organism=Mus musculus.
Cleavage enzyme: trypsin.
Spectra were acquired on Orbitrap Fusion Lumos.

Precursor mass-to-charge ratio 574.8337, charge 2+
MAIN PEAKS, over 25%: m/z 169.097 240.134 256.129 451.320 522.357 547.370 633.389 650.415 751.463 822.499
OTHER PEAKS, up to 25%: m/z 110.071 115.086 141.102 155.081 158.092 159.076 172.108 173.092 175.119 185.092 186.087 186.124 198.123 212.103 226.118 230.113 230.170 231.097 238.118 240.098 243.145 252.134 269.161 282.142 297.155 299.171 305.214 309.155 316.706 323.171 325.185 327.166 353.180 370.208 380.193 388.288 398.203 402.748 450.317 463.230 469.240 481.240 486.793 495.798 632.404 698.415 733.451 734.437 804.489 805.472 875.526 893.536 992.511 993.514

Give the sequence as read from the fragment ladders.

The uncharged mass of the precursor at m/z 574.8337 (2+) is 1147.653 Da.

y ladder from the C-terminus, baseline water + proton = 19.018:
y1 451.320: +432.302 = K(+304.21)
y2 522.357: +71.037 = A
y3 650.415: +128.058 = Q
y4 751.463: +101.048 = T
y5 822.499: +71.036 = A
y6 893.536: +71.037 = A
MH+ minus the last y ion: 255.12 = a stretch of undetermined residues

For the b series, read from the N-terminus and start from a proton (1.007):
b2 159.076: +158.069 = a gap that may be A + S, or G + T (this step gives no order)
b3 256.129: +97.053 = P
b4 327.166: +71.037 = A
b5 398.203: +71.037 = A

What the steps support is (158.069 Da)PAATQAK[TMTpro]; they leave the rest open.

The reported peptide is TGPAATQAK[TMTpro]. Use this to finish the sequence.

Gap 158.069 -> TG (158.069)
Calculated mass 1147.652 Da; observed 1147.653 Da.

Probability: 0.99
Peak identities:
int(PA-CO)	141.102
int(GP)	155.081
b2	159.076
int(PA)	169.097
int(AT)	173.092
int(TQ-H2O)	212.103
int(GPA)	226.118
int(TQ)	230.113
b3-H2O	238.118
int(PAA)	240.134
b3	256.129
int(GPAA)	297.155
a4	299.171
whole tag	305.214
b4-H2O	309.155
b4	327.166
a5	370.208
b5-H2O	380.193
b5	398.203
y5-H2O^2	402.748
y1	451.320
int(PAATQ)	469.240
b6-H2O	481.240
y7-H2O^2	486.793
y7^2	495.798
y2	522.357
y3-H2O	632.404
y3-NH3	633.389
y3	650.415
y4-H2O	733.451
y4-NH3	734.437
y4	751.463
y5-H2O	804.489
y5-NH3	805.472
y5	822.499
y6-H2O	875.526
y6	893.536